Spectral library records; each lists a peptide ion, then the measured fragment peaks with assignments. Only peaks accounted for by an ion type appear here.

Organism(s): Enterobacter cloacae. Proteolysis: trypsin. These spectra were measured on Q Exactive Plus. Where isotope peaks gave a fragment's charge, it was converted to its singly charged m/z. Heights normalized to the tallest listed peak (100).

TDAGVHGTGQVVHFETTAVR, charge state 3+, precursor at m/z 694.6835
158.092 5 y1-NH3
171.113 5 int(AV)
175.119 20 y1
217.082 8 b2
345.140 15 b4
416.216 6 a5
444.210 5 b5
553.277 4 b12-NH3^2
581.271 14 b6
630.313 15 b13^2
659.341 12 y6-NH3
661.001 6 y19^3
661.341 13 y19^3 M+1
676.361 29 y6
810.917 10 y15-H2O^2
823.432 76 y7
924.416 13 b10
933.473 5 y18^2
960.494 100 y8
1023.484 26 b11
1059.559 19 y9
1122.556 23 b12
1501.780 69 y14
1620.824 18 y15-H2O
1638.836 86 y15
1794.935 10 y17
1865.972 38 y18
2082.034 82 prec
Certainty: 0.99

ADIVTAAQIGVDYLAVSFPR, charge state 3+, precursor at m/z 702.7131
173.092 4 int(TA)
175.119 13 y1
185.129 4 int(LA)
187.071 6 b2
200.103 10 int(AQ)
201.124 7 int(VT)
251.103 6 int(DY-CO)
255.145 13 y2-NH3
271.141 5 int(AAQ)
272.173 13 y2
279.098 3 int(DY)
300.156 37 b3
371.230 5 a4
372.190 8 int(TAAQ)
399.224 9 b4
419.241 25 y3
482.265 5 b5-H2O
500.274 3 b5
506.274 66 y4
553.300 10 b6-H2O
571.309 11 b6
605.342 61 y5
624.338 7 b7-H2O
642.347 9 b7
676.379 100 y6
752.400 5 b8-H2O
770.404 7 b8
789.464 40 y7
883.493 11 b9
940.513 4 b10
952.528 22 y8
1067.554 39 y9
1166.624 10 y10
1223.642 58 y11
1336.728 15 y12
Certainty: 0.99

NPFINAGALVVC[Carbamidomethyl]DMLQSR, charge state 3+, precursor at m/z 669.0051
175.120 13 y1
260.107 5 int(VC[Carbamidomethyl])
262.152 11 y2
276.066 8 int(C[Carbamidomethyl]D)
359.173 9 b3
375.134 5 int(VC[Carbamidomethyl]D)
390.211 15 y3
472.260 10 b4
503.295 16 y4
634.336 32 y5
657.339 8 b6
714.361 9 b7
749.364 45 y6
768.371 28 b8-NH3
785.390 33 b8
881.457 22 b9-NH3
898.481 32 b9
909.393 100 y7
997.551 10 b10
1008.461 76 y8
1107.531 18 y9
Certainty: 0.99

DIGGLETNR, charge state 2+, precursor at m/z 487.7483
74.061 5 immonium T
84.045 4 immonium E-H2O
86.097 41 immonium L/I
87.056 1 immonium N
88.040 3 a1
102.056 3 immonium E
112.088 1 immonium R-NH3
158.092 2 y1-NH3
175.119 9 y1
201.124 100 a2
216.098 4 int(TN)
228.135 3 int(IGG)
229.118 13 b2
286.140 3 b3
343.162 5 b4
390.210 8 y3
519.252 15 y4
632.339 5 y5
689.358 10 y6
729.357 3 y7-NH3
746.380 98 y7
Certainty: 0.99